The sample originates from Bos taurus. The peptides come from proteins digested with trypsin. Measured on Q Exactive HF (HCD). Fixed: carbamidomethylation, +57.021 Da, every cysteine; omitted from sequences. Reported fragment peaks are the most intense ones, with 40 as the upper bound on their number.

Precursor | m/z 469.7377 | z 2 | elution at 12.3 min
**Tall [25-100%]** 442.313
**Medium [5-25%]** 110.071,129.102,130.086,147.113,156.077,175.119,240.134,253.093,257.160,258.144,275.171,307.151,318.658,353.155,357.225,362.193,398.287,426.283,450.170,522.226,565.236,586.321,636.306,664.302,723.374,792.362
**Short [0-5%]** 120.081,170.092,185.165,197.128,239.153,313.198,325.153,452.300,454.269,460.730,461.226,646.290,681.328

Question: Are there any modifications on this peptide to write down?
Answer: None to report.

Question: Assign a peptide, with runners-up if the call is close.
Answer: GGTHDPVQK, 99%

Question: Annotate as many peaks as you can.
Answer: 129.102 -> y1-H2O, 664.302 -> b7, 258.144 -> y2-NH3, 110.071 -> H immonium, 147.113 -> y1, 257.160 -> y2-H2O, 275.171 -> y2, 362.193 -> y6^2, 450.170 -> b5-H2O, 130.086 -> y1-NH3, 723.374 -> y6, 565.236 -> b6, 586.321 -> y5, 353.155 -> b4, 636.306 -> a7, 792.362 -> b8, 646.290 -> b7-H2O, 461.226 -> precursor-NH3^2, 454.269 -> y4-NH3, 460.730 -> precursor-H2O^2

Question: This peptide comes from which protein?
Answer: Carboxylic ester hydrolase (BREH1, F6RL89), residues 405 to 413.

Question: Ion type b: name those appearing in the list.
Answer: b4, b6, b7 and b8.

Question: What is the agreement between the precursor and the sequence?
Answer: Calculation gives m/z 469.7381, hence an error of -1.0 ppm.

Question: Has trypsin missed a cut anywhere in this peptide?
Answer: No missed cleavages.